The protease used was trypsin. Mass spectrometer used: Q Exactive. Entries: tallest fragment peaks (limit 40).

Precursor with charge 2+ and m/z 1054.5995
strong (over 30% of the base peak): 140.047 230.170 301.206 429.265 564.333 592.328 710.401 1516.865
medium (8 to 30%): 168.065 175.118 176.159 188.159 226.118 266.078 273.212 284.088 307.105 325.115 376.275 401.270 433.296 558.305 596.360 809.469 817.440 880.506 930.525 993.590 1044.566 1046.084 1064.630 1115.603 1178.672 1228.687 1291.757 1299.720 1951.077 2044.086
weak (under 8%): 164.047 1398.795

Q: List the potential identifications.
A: [TMT6plex]-AQYPQLNALAVNYGK[TMT6plex] (prob. 99%)

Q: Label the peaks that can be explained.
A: 226.118 [int. PQ], 230.170 [intact tag], 273.212 [a1], 301.206 [b1], 376.275 [y1], 401.270 [a2], 429.265 [b2], 433.296 [y2], 564.333 [a3], 592.328 [b3], 596.360 [y3], 710.401 [y4], 809.469 [y5], 817.440 [b5], 880.506 [y6], 930.525 [b6], 993.590 [y7], 1044.566 [b7], 1046.084 [precursor-NH3^2], 1064.630 [y8], 1115.603 [b8], 1178.672 [y9], 1228.687 [b9], 1291.757 [y10], 1299.720 [b10], 1398.795 [b11], 1516.865 [y12]

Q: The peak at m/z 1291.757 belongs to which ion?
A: m/z: 1291.757 | Ion: y10 | Description: the last 10 residues (LNALAVNYGK), charge 1+

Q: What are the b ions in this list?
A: b1, b2, b3, b5, b6, b7, b8, b9, b10 and b11.